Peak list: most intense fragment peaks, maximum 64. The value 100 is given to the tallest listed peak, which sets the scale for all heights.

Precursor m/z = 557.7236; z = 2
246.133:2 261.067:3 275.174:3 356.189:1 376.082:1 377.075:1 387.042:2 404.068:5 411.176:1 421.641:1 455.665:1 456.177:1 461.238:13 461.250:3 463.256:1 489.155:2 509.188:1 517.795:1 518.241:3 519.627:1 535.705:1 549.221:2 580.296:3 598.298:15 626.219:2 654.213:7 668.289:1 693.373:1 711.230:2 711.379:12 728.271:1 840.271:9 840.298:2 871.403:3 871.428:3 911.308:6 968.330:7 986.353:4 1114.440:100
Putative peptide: Y[Phospho]C[Carbamidomethyl]LHGEAGK
Chance of being right: 99%
Matched intensity: 82%
Bond coverage: 8 of 8
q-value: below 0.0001
Taxon: Homo sapiens
Observed mass: 1113.433 Da
Order taken from the database: none
Ion assignments:
  275.174 y3
  356.189 y7²⁺
  404.068 b2
  461.238 y5
  489.155 a3
  598.298 y6
  626.219 a4
  654.213 b4
  693.373 y7-H2O
  711.230 b5
  711.379 y7
  840.271 b6
  871.403 y8
  911.308 b7
  968.330 b8
  1114.440 parent

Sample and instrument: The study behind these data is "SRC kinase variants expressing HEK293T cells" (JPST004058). The biological source of the sample is Homo sapiens. Enzymatic digestion was performed using trypsin.